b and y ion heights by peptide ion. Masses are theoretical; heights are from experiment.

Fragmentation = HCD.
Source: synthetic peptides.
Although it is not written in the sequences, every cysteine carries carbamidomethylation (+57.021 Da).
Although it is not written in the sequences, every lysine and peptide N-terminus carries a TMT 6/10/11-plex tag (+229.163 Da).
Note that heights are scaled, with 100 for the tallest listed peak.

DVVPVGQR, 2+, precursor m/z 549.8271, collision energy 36
175.119 41 y1
303.178 2 y2
345.197 33 b1
360.199 5 y3
444.266 43 b2
459.267 1 y4
543.334 100 b3
556.320 41 y5
640.387 12 b4
655.389 15 y6
739.455 19 b5
754.457 50 y7
796.477 11 b6
924.535 9 b7

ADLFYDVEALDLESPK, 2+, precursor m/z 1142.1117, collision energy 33
301.207 13 b1
376.276 23 y1
416.234 70 b2
473.328 100 y2
529.318 30 b3
560.361 50 y3
676.387 40 b4
689.403 20 y4
802.487 60 y5
839.450 30 b5
917.514 27 y6
954.477 83 b6
1030.598 17 y7
1053.545 23 b7
1101.635 17 y8
1182.588 30 b8
1230.678 20 y9
1253.625 20 b9
1329.746 30 y10
1444.773 10 y11
1481.736 23 b11

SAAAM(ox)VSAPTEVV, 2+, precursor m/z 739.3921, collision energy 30
118.086 3 y1
217.155 8 y2
346.197 2 y3
388.239 2 b2
530.314 11 b4
544.298 32 y5
615.335 4 y6
677.349 24 b5
776.417 23 b6
863.449 34 b7
934.487 100 b8
1132.587 2 b10
1261.630 6 b11

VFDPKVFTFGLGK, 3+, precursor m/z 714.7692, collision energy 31
329.239 5 b1
433.297 5 y2
476.307 2 b2
523.326 4 b5++
546.381 1 y3
572.860 7 b6++
591.334 55 b3
603.403 8 y4
646.394 7 b7++
696.918 8 b8++
750.471 5 y5
770.452 5 b9++
776.487 100 y10++
798.963 3 b10++
851.519 4 y6
855.505 3 b11++
907.534 5 y12++
998.587 4 y7

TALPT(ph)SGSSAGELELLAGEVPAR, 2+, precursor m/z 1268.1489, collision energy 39
175.119 13 y1
331.218 32 b1
343.209 16 y3
402.255 100 b2
442.277 18 y4
515.339 74 b3
571.320 3 y5
612.392 2 b4
628.341 8 y6
699.378 8 y7
812.462 5 y8
925.547 10 y9
1054.589 5 y10
1111.523 1 b9
1167.673 6 y11
1296.716 2 y12
1353.737 4 y13
1424.774 3 y14
1511.806 3 y15
1598.838 2 y16
1655.860 3 y17
1742.892 4 y18

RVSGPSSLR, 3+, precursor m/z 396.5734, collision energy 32
175.119 100 y1
193.639 11 b1++
280.164 29 y5++
286.690 4 b3++
288.203 9 y2
315.200 12 b4++
363.727 4 b5++
375.235 21 y3
386.271 11 b1
407.243 16 b6++
450.759 66 b7++
462.267 63 y4
507.301 23 b8++
559.320 39 y5
616.341 21 y6
703.373 22 y7
802.442 12 y8
900.510 13 b7

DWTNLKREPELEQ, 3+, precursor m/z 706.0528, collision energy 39
147.076 47 y1
276.119 5 y2
345.197 100 b1
389.203 2 y3
531.276 19 b2
608.858 27 b6++
615.298 9 y5
629.354 2 y8++
632.324 15 b3
685.896 4 y9++
686.909 4 b7++
742.917 35 y10++
746.367 25 b4
751.430 5 b8++
793.441 4 y11++
799.956 5 b9++
859.451 10 b5
864.478 14 b10++
886.481 16 y12++
900.442 6 y7
985.541 4 b12++
1216.709 2 b6
1257.700 2 y8
1484.827 1 y10

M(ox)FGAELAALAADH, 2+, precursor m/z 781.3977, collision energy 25
156.077 100 y1
271.104 59 y2
342.141 41 y3
377.206 8 b1
413.178 41 y4
524.274 4 b2
526.262 16 y5
581.295 1 b3
597.299 11 y6
652.333 4 b4
668.336 6 y7
894.459 10 b6
910.463 2 y9
965.496 16 b7
1036.533 25 b8
1038.521 3 y11
1149.618 19 b9
1185.590 4 y12
1220.655 18 b10
1291.692 14 b11
1406.719 29 b12

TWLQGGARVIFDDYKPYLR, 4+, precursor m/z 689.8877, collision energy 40
175.119 76 y1
288.203 7 y2
331.218 29 b1
451.266 3 y3
453.292 5 y5++
517.297 41 b2
534.824 100 y6++
548.319 39 y4
550.314 25 b8++
592.337 47 y7++
599.848 5 b9++
605.344 1 y12+++
630.381 35 b3
649.851 5 y8++
656.390 8 b10++
667.037 3 y15+++
709.723 3 y16+++
723.385 23 y9++
729.925 4 b11++
737.077 38 b15+++
747.418 6 y17+++
758.440 20 b4
769.428 4 b16+++
779.927 19 y10++
787.438 38 b12++
809.444 15 y18+++
815.461 10 b5
823.783 7 b17+++
829.461 14 y11++
844.952 68 b13++
861.477 16 b18+++
872.483 12 b6
905.577 3 y5
926.483 9 b14++
943.520 10 b7
971.541 2 y14++
1000.052 8 y15++
1064.081 8 y16++
1068.640 11 y6
1120.623 11 y17++
1183.667 8 y7
1213.663 10 y18++
1298.694 4 y8
1445.763 5 y9
1558.847 3 y10

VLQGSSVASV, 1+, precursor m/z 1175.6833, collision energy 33
205.118 2 y2
276.155 1 y3
329.239 94 b1
442.323 83 b2
570.381 90 b3
606.309 1 y7
627.403 38 b4
714.435 52 b5
734.368 3 y8
801.467 100 b6
847.452 4 y9
900.535 75 b7
971.572 70 b8
1058.604 32 b9

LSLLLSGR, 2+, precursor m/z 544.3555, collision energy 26
175.119 51 y1
232.140 11 y2
319.172 12 y3
343.254 63 b1
430.286 15 b2
432.257 10 y4
543.370 36 b3
656.454 72 b4
658.425 20 y6
745.457 100 y7
769.539 73 b5
856.570 45 b6
913.592 32 b7

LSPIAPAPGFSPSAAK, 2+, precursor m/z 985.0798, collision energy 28
343.254 30 b1
376.276 20 y1
430.286 63 b2
447.313 11 y2
518.350 5 y3
545.808 10 y9++
629.853 11 y11++
640.423 40 b4
665.372 9 y12++
702.435 27 y5
711.460 100 b5
770.440 17 y14++
789.467 14 y6
808.513 4 b6
813.956 12 y15++
879.550 40 b7
936.535 4 y7
993.557 3 y8
1090.609 54 y9
1161.646 6 y10
1180.693 6 b10
1258.699 73 y11
1267.725 7 b11
1329.736 20 y12
1451.810 2 b13
1522.847 2 b14
1539.873 17 y14
1593.884 3 b15
1626.905 7 y15

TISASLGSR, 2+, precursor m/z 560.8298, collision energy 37
175.119 82 y1
262.151 7 y2
319.172 11 y3
331.218 55 b1
432.257 11 y4
444.302 33 b2
519.289 10 y5
531.334 30 b3
590.326 18 y6
602.371 43 b4
677.358 55 y7
689.403 100 b5
790.442 62 y8
802.487 32 b6
859.509 44 b7
946.541 34 b8

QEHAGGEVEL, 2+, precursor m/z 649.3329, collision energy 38
132.102 2 y1
261.145 1 y2
358.229 3 b1
376.698 16 b5++
405.209 31 b6++
469.730 100 b7++
487.271 10 b2
519.264 15 b8++
583.786 7 b9++
624.330 14 b3
695.367 6 b4
752.389 2 b5
809.410 3 b6
938.453 8 b7
1037.521 1 b8